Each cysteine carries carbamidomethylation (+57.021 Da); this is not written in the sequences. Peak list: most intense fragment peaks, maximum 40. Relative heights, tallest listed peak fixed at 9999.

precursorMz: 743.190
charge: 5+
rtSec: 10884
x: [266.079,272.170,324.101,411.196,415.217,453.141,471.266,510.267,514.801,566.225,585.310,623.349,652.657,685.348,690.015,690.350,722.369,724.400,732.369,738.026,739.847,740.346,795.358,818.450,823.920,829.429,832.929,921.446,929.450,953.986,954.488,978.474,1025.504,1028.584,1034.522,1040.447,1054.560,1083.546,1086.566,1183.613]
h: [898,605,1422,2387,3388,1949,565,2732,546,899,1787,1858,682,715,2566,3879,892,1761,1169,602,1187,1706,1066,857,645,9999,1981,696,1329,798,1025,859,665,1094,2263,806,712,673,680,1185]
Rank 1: AVPIPPHPIYIPPSMM(ox)EHTLPPPPSGLPFNAQPR
Probability: 30%
Also possible: AVPIPPHPIYIPPSM(ox)MEHTLPPPPSGLPFNAQPR (confidence 30%)
Measured neutral mass: 3710.914 Da
Explained peaks (first sequence):
829.429: y(7)
415.217: y(7)(2+)
411.196: int(NAQP)
585.310: y(5)
1183.613: y(11)
732.369: y(6)
1086.566: y(10)
272.170: y(2)
471.266: y(4)

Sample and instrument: Sample from Homo sapiens. Sample conditions: strain: K562; treatment: none (nuclear proteome); extract: nuclear extract, FASP digest; method: label-free, SAX fractionation; fraction: SAX pH 5. Peptides were produced with trypsin as the protease. Fragmentation technique: HCD.